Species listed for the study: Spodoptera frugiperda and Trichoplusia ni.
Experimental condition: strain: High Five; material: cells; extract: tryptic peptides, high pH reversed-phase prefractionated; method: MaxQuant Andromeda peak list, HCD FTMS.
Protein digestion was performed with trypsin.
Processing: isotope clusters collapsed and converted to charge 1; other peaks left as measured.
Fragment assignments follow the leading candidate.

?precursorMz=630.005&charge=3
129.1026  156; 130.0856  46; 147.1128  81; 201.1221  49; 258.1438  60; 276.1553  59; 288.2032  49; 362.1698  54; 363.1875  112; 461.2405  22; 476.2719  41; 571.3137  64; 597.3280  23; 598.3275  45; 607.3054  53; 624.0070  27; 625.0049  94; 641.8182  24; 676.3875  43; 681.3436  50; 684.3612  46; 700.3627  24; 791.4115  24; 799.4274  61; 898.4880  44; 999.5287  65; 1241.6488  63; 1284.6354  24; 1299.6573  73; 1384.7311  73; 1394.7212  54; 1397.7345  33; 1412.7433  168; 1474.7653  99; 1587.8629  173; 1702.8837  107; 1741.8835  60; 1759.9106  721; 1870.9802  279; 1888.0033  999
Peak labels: 147.1128 = y1+ +K | 276.1553 = y2+ +E | 363.1875 = y3+ +S | 476.2719 = y4+ +L | 676.3875 = y6+ +SL | 791.4115 = y7+ +D | 681.3436 = y12++ | 1474.7653 = y13+ +I | 1587.8629 = y14+ +I | 1702.8837 = y15+ +D | 1759.9106 = y16+ +G | 1299.6573 = b12+ | 1412.7433 = b13+ +L | 1741.8835 = b16+ +LSE | 129.1026 = y1-H2O+ | 130.0856 = y1-NH3+ | 258.1438 = y2-H2O+ | 641.8182 = b12-NH3++ | 1394.7212 = b13-H2O+ | 624.0070 = precursor-H2O+++ | 1888.0033 = precursor+ | 201.1221 = int. SL
Plausible peptides:
1. KGDIIARDEVDSLLSEK [firm, 99%]
Modifications: none; Molecular formula: C80H138N22O30; Calculated monoisotopic mass: 1886.9949 Da; Matched intensity: 74%; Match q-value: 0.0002